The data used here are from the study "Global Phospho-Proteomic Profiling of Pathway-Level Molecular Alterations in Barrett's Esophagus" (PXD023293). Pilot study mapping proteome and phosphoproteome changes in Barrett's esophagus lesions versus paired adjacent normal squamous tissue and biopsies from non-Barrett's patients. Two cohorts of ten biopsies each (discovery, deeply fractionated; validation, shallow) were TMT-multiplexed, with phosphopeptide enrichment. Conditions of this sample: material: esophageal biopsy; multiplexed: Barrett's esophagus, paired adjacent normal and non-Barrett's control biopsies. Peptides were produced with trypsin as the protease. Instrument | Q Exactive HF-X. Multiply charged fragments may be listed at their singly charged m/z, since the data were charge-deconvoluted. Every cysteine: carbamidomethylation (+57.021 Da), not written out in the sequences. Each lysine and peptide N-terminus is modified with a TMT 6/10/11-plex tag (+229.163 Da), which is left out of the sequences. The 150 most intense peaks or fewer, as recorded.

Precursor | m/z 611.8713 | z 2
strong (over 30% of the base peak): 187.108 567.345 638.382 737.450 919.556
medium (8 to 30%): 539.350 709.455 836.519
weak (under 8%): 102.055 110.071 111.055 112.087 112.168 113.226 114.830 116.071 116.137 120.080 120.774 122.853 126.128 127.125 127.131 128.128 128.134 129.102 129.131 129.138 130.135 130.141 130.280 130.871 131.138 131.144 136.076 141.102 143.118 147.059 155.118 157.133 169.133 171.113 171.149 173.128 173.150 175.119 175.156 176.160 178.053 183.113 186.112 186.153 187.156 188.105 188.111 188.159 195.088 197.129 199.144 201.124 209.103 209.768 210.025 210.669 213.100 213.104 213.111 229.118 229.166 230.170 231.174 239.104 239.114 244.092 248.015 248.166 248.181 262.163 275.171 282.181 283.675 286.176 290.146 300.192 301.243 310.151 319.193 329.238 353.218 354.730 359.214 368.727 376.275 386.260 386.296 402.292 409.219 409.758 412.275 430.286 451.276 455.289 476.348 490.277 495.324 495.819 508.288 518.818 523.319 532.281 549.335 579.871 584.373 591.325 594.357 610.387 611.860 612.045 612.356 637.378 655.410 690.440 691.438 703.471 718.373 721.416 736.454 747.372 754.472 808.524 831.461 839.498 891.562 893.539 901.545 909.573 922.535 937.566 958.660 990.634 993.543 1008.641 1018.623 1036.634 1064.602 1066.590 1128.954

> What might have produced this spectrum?
VTHAVVTVPA
Probability correct: 0.99
Lower-ranked matches: n/a

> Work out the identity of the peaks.
110.07 → imm. H
126.13 → reporter ion
127.13 → reporter ion
127.13 → reporter ion
128.13 → reporter ion
128.13 → reporter ion
129.13 → reporter ion
129.14 → reporter ion
130.14 → reporter ion
130.14 → reporter ion
131.14 → reporter ion
131.14 → reporter ion
143.12 → int(AV-CO)
169.13 → int(VP-CO)
171.11 → int(AV)
171.15 → int(VV-CO)
173.13 → int(VT-CO)
183.11 → int(VT-H2O)
187.11 → y2
188.11 → y2 iso1
197.13 → int(VP)
199.14 → int(VV)
201.12 → int(VT)
209.10 → int(HA)
230.17 → cleaved tag
231.17 → cleaved tag iso1
239.11 → int(TH)
282.18 → int(VVT-H2O)
286.18 → y3
300.19 → int(VVT)
301.24 → a1
310.15 → int(THA)
329.24 → b1
402.29 → a2
409.22 → int(THAV)
409.76 → b6-H2O^2
412.28 → b2-H2O
430.29 → b2
518.82 → b8^2
539.35 → a3
549.34 → b3-H2O
567.35 → b3
610.39 → a4
638.38 → b4
709.46 → a5
737.45 → b5
808.52 → a6
836.52 → b6
909.57 → a7
919.56 → b7-H2O
937.57 → b7
1008.64 → a8
1018.62 → b8-H2O
1036.63 → b8

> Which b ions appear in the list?
b1, b2, b3, b4, b5, b6, b7 and b8.

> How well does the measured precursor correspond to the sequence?
Against the calculated m/z of 611.8715, the error is -0.3 ppm.

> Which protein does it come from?
Endoplasmic reticulum chaperone BiP (HSPA5, P11021), residues 165 to 174.

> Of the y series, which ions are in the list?
y2 and y3.